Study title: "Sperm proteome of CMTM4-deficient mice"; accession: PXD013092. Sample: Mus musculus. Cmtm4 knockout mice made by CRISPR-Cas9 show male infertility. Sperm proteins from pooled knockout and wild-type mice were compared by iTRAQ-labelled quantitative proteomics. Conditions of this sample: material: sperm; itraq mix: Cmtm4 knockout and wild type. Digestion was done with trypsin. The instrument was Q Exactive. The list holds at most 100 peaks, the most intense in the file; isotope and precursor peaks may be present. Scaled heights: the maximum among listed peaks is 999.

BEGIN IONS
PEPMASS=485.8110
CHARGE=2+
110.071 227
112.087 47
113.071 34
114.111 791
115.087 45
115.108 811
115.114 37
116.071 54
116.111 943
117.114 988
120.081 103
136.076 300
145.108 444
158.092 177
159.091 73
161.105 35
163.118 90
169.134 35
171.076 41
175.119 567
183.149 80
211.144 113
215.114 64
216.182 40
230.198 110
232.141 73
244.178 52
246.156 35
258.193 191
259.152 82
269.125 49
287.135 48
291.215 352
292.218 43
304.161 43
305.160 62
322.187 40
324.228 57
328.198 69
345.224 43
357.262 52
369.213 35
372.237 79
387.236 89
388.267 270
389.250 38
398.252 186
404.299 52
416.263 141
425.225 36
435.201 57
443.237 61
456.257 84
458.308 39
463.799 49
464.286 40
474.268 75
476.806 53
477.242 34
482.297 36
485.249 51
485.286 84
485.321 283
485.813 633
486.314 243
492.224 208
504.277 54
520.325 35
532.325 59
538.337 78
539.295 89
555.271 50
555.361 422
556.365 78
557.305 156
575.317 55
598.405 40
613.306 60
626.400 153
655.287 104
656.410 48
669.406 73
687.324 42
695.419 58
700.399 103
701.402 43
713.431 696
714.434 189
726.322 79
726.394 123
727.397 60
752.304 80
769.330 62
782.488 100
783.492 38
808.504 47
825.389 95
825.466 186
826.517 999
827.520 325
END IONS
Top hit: (itraq4)-LGTPLLGR
How sure: 99%
Formula: C41[13C]3H79N12[15N]O11; Intensity explained: 57%; Bonds covered: 7 of 7; Protein: Chaperonin containing TCP1 subunit 8-like 1 (Cct8l1, Q80YT3); Residues: 338-345; Species: Mus musculus; Order taken from the database: none
Peak annotations:
- 112.087: immonium R-NH3
- 114.111: reporter ion
- 115.108: reporter ion
- 115.114: reporter ion
- 116.111: reporter ion
- 117.114: reporter ion
- 145.108: whole tag
- 158.092: y_1-NH3
- 175.119: y_1
- 215.114: y_2-NH3
- 230.198: a_1
- 232.141: y_2
- 258.193: b_1
- 324.228: PLL internal
- 328.198: y_3-NH3
- 345.224: y_3
- 369.213: GTPL internal
- 388.267: a_3
- 398.252: b_3-H2O
- 416.263: b_3
- 458.308: y_4
- 476.806: p-H2O 2+
- 485.813: p 2+
- 486.314: p 2+ iso1
- 538.337: y_5-NH3
- 555.361: y_5
- 556.365: y_5 iso1
- 598.405: a_5
- 626.400: b_5
- 656.410: y_6
- 695.419: y_7-H2O
- 713.431: y_7
- 714.434: y_7 iso1